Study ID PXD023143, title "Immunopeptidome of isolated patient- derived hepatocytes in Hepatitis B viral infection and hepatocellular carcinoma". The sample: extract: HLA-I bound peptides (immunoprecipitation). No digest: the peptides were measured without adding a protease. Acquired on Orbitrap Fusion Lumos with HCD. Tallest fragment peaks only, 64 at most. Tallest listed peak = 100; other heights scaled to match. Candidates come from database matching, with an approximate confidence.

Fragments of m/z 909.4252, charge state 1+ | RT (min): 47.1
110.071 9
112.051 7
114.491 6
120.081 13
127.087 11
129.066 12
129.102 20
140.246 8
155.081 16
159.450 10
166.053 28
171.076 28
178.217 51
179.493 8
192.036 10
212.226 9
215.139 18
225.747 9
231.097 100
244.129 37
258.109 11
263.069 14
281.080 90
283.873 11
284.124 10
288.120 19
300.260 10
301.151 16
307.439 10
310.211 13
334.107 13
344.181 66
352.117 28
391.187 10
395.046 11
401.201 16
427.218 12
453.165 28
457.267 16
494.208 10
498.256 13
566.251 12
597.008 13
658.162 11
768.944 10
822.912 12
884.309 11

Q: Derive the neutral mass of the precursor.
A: It comes to 908.418 Da, via (m/z − 1.00728) × 1.

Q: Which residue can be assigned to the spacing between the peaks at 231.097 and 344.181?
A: Taking the difference yields 113.084, in agreement with leucine or isoleucine (L/I), residue mass 113.084.

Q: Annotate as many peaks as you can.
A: 166.053 -> y(1) +M(ox), 281.080 -> y(2) +D, 352.117 -> y(3) +A, 453.165 -> y(4) +T, 566.251 -> y(5) +L, 231.097 -> b(2) +TE, 344.181 -> b(3) +I, 457.267 -> b(4) +L, 263.069 -> y(2)-H2O, 288.120 -> y(3)-CH4SO, 334.107 -> y(3)-H2O, 215.139 -> int LT, 401.201 -> int LTAD

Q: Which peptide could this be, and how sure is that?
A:
- TEILTADM(ox) (confidence 99%)

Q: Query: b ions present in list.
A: b2, b3 and b4.

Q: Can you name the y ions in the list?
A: y1, y2, y3, y4 and y5.

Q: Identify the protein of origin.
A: Complement factor I (CFI, P05156), residues 304 to 311.